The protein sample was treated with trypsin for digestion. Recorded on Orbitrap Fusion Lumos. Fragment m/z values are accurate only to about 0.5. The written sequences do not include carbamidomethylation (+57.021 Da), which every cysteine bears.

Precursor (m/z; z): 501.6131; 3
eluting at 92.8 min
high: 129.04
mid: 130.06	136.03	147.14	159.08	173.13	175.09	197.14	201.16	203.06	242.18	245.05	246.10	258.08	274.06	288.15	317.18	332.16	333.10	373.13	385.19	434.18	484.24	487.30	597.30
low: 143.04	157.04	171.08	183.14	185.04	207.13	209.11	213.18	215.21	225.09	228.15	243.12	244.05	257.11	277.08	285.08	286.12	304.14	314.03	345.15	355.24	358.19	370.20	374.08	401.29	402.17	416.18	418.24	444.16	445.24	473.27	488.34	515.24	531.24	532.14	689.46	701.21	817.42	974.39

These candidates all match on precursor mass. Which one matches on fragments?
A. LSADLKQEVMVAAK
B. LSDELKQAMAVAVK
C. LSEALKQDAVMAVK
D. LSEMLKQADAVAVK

B. How many b and y ions match? 3 for A, 14 for B, 8 for C and 10 for D.

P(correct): 99%
Explained peaks:
129.04,y1-H2O
147.14,y1
246.10,y2
434.18,b8-H2O++
173.13,a2
317.18,y3
201.16,b2
487.30,y5
288.15,a3
445.24,b4
416.18,y4
345.15,y7++
817.42,y8
689.46,y7
228.15,y2-H2O
473.27,y9++
183.14,b2-H2O